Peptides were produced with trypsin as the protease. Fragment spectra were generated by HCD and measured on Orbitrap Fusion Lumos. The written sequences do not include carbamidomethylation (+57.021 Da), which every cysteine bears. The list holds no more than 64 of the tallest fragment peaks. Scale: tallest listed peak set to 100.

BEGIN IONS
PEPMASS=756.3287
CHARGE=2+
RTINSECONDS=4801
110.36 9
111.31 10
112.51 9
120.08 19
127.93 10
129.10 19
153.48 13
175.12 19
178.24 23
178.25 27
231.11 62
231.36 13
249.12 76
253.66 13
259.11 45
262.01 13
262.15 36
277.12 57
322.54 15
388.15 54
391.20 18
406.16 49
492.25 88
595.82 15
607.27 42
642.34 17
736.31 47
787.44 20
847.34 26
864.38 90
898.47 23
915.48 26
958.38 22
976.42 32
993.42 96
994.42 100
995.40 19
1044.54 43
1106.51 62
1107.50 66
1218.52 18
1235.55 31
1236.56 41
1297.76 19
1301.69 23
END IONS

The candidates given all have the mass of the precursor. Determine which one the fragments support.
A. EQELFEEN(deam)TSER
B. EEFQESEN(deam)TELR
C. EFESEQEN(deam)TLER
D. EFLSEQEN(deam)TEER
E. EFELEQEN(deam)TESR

EFELEQEN(deam)TESR, listed as E. How many b and y ions does each candidate match? 5 for A, 3 for B, 5 for C, 3 for D and 12 for E.

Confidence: 0.99
Annotated peaks: 120.08 (imm F), 175.12 (y1), 249.12 (a2), 259.11 (b2-18), 262.15 (y2), 277.12 (b2), 388.15 (b3-18), 391.20 (y3), 406.16 (b3), 492.25 (y4), 607.27 (y5), 736.31 (y6), 847.34 (y7-17), 864.38 (y7), 993.42 (y8), 994.42 (y8+i), 1106.51 (y9), 1107.50 (y9+i), 1218.52 (y10-17), 1235.55 (y10), 1236.56 (y10+i)